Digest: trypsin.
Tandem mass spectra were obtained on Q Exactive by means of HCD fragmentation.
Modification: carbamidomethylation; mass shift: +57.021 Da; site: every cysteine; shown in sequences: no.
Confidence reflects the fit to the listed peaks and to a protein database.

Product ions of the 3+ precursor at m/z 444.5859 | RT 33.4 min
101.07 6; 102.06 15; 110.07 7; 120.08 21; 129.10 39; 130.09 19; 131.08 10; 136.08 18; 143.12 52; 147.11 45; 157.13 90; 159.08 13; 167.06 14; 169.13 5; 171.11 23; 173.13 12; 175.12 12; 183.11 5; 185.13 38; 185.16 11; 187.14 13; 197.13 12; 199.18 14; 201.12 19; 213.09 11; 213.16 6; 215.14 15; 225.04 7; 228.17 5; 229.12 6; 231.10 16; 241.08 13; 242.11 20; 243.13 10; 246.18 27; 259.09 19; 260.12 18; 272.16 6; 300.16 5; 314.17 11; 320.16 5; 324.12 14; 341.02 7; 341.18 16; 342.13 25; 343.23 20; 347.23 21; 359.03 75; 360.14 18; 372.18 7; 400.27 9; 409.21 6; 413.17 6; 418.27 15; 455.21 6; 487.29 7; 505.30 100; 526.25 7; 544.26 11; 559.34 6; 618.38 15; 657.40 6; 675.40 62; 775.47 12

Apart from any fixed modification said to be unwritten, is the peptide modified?
Modifications to report: none.

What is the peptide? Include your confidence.
AIEETLGISATVK
ID confidence: 99%

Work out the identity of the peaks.
147.11: y1
246.18: y2
347.23: y3
418.27: y4
505.30: y5
618.38: y6
675.40: y7
185.13: b2
314.17: b3
544.26: b5
129.10: y1-H2O
130.09: y1-NH3
228.17: y2-H2O
201.12: y4-NH3 2+
487.29: y5-H2O
657.40: y7-H2O
526.25: b5-H2O
157.13: a2
131.08: internal-SA-CO
143.12: internal-LG-CO
159.08: internal-SA
171.11: internal-LG
187.14: internal-TL-CO
197.13: internal-TL-H2O
213.09: internal-ET-H2O
215.14: internal-TL
231.10: internal-ET
241.08: internal-EE-H2O
242.11: internal-SAT-H2O
243.13: internal-IE
259.09: internal-EE
260.12: internal-SAT
272.16: internal-TLG
342.13: internal-EET-H2O
360.14: internal-EET
372.18: internal-IEE
102.06: imm. E